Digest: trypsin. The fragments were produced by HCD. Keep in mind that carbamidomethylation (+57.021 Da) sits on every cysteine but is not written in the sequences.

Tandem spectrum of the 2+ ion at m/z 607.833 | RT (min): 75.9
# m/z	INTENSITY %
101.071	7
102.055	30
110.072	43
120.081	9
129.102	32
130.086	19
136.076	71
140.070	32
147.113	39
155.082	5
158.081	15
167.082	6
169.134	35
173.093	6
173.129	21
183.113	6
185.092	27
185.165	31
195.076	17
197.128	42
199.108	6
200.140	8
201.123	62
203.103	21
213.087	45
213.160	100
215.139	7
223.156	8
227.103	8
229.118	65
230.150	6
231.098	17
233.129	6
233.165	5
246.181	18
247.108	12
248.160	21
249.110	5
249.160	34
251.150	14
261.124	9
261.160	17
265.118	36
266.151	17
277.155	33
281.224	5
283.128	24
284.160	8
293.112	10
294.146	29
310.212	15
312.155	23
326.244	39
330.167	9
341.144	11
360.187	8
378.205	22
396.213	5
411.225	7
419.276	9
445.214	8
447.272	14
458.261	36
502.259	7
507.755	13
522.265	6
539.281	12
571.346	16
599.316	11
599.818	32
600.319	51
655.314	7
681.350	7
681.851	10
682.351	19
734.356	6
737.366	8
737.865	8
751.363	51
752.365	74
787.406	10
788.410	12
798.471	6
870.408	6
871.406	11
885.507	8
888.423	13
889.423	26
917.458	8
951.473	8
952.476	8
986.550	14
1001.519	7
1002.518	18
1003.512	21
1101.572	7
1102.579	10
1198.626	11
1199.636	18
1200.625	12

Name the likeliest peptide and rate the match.
VETSNILPDVK
Probability: 0.99
Other candidates: none found

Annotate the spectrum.
- immonium E, 102.055
- y1-H2O, 129.102
- y1-NH3, 130.086
- y1, 147.113
- a2, 201.123
- b2, 229.118
- y2, 246.181
- b3-H2O, 312.155
- b3, 330.167
- y4, 458.261
- y5, 571.346
- prec-NH3 2+, 599.316
- y7, 798.471
- y8, 885.507
- b9-H2O, 951.473
- b9-H2O M+1, 952.476
- y9, 986.550
Likely also present: ETVEYPVLHPDQYTK/3 at m/z 606.97, with b2 231.098, y2 248.160, y3 411.225, y4 539.281, y6 751.363, y7 888.423